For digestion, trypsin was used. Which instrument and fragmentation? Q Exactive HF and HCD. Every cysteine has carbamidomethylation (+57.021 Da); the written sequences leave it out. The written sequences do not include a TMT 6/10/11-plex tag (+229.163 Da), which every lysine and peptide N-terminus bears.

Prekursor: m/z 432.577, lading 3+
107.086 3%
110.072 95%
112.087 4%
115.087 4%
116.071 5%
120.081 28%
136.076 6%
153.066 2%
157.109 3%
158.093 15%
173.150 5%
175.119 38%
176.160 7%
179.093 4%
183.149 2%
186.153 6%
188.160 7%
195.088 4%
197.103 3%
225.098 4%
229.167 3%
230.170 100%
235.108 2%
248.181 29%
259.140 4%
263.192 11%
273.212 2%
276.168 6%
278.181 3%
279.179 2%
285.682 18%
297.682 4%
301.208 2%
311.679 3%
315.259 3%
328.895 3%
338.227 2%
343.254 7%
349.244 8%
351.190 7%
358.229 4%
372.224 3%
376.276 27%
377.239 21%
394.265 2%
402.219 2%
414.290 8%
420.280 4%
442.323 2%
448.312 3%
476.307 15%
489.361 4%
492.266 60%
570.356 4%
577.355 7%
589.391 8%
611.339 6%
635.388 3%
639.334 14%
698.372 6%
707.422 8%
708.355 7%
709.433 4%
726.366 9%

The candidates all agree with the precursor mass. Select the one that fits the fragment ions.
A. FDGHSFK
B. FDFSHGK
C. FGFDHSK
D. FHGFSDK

B fits best.

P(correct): 0.90
Marked peaks: {"110.07": "immonium H", "120.08": "immonium F", "195.09": "int(HG)", "197.10": "int(SH-CO)", "225.10": "int(SH)", "230.17": "tag ion", "235.11": "int(FS)", "285.68": "y3 2+", "349.24": "a1", "376.28": "y1", "377.24": "b1", "492.27": "b2", "570.36": "y3", "611.34": "a3", "639.33": "b3", "698.37": "a4", "708.36": "b4-H2O", "726.37": "b4"}